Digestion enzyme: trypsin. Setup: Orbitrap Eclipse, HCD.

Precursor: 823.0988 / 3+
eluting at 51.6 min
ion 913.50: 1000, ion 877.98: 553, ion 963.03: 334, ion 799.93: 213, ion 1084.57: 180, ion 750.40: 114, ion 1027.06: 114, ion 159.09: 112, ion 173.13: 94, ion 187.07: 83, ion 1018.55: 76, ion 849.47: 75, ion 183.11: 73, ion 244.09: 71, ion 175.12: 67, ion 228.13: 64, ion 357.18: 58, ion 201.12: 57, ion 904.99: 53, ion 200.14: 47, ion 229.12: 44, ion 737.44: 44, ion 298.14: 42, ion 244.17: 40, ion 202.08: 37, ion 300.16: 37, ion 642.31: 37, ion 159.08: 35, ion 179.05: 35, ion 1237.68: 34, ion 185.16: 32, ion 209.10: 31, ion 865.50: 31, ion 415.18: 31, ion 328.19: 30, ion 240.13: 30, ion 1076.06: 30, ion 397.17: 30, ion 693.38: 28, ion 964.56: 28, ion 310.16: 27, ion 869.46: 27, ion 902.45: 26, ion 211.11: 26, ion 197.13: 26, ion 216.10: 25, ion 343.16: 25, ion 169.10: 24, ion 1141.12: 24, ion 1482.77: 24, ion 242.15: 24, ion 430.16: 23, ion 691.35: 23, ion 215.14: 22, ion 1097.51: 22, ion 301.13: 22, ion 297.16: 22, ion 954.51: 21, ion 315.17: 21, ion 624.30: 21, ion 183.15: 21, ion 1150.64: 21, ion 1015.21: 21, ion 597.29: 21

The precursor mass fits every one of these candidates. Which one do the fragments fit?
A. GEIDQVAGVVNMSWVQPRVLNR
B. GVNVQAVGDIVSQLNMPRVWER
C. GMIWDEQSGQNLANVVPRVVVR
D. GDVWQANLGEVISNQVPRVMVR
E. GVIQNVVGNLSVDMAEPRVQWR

Choose A, GEIDQVAGVVNMSWVQPRVLNR. b and y ions matched: 15 for A, 1 for B, 1 for C, 1 for D and 1 for E.

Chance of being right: 0.99
What each peak is:
159.08	a2+
159.09	imm. W
175.12	y1+
187.07	b2+
200.14	internal QV-CO
201.12	internal ID-CO
216.10	internal DQ-CO
228.13	internal QV
229.12	internal ID
244.09	internal DQ
300.16	b3+
343.16	internal DQV
357.18	internal IDQ
397.17	b4-H2O+
415.18	b4+
624.30	b6-H2O+
642.31	b6+
693.38	y11++
737.44	y6-NH3+
750.40	y12++
799.93	y13++
849.47	y14++
865.50	y7-NH3+
869.46	y15-NH3++
877.98	y15++
904.99	y16-NH3++
913.50	y16++
954.51	y17-NH3++
963.03	y17++
964.56	y8-NH3+
1018.55	y18-NH3++
1027.06	y18++
1076.06	y19-NH3++
1084.57	y19++
1141.12	y20++
1150.64	y9-NH3+
1237.68	y10-NH3+
1482.77	y12-NH3+